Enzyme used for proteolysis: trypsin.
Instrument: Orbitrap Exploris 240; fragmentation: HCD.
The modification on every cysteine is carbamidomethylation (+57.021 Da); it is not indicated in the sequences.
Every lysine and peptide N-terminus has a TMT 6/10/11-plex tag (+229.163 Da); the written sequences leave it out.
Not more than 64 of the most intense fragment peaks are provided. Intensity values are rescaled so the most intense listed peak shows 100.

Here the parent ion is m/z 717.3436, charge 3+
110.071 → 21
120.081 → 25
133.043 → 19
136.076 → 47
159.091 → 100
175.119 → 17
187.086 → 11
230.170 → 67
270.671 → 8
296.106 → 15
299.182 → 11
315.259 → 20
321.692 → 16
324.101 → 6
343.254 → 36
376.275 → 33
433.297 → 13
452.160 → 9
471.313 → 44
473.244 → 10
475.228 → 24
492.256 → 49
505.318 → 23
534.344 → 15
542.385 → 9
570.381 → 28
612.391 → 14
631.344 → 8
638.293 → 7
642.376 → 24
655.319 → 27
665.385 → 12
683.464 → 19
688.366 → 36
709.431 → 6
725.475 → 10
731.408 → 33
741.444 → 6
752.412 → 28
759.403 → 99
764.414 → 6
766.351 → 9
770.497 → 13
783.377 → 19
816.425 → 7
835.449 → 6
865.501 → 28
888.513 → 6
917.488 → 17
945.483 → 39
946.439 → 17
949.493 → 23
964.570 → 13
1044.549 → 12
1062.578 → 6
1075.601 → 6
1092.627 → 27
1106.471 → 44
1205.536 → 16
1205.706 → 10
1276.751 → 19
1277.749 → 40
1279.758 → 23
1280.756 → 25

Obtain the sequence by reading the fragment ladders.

Precursor at m/z 717.3436 and 3+, hence neutral mass 2149.009 Da.

The y series goes from the C-terminus, and its starting value is water plus a proton (19.018):
y1 175.119: +156.101 = R
y 492.256: +317.137 = possibly M + W (order not shown)
y 655.319: +163.063 = Y
y 783.377: +128.058 = Q
y 946.439: +163.062 = Y
y 1106.471: +160.032 = C(+57.02)
y 1205.536: +99.065 = V
From: last y ion; to: whole peptide (MH+); difference: 944.48 = residues not identified by this step

Reading from the N-terminal end, the b series starts at a proton (1.007):
b1 343.254: +342.247 = L/I with the terminal +229.16
b2 471.313: +128.059 = Q
b3 631.344: +160.031 = C(+57.02)
b4 688.366: +57.022 = G
b5 759.403: +71.037 = A
b6 945.483: +186.080 = W
b7 1044.549: +99.066 = V

Reading, N- to C-terminus: LQCGAWVCYQY{317.137}R (unresolved stretches are given as masses). Read L as L or I.

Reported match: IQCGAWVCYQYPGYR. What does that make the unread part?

The gap of 317.137 is PGY, calculated 317.138.
Whole peptide: calculated 2149.008 Da, measured 2149.009.

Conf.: near certain, 99%
Peaks accounted for: 175.119 [y1] | 492.256 [y4] | 655.319 [y5] | 783.377 [y6] | 946.439 [y7] | 1106.471 [y8] | 1205.536 [y9] | 343.254 [b1] | 471.313 [b2] | 631.344 [b3] | 688.366 [b4] | 759.403 [b5] | 945.483 [b6] | 1044.549 [b7] | 475.228 [y4-NH3] | 638.293 [y5-NH3] | 766.351 [y6-NH3] | 315.259 [a1] | 731.408 [a5] | 917.488 [a6] | 296.106 [internal-CY-CO] | 324.101 [internal-CY] | 452.160 [internal-CYQ] | 133.043 [imm. C(cam)] | 136.076 [imm. Y] | 159.091 [imm. W] | 230.170 [intact tag]
Likely interfering peptide: IQVLSMTGK (2+), giving 376.275 [y1] | 433.297 [y2] | 534.344 [y3] | 570.381 [b3] | 665.385 [y4] | 683.464 [b4] | 752.412 [y5] | 770.497 [b5] | 865.501 [y6] | 964.570 [y7] | 1092.627 [y8]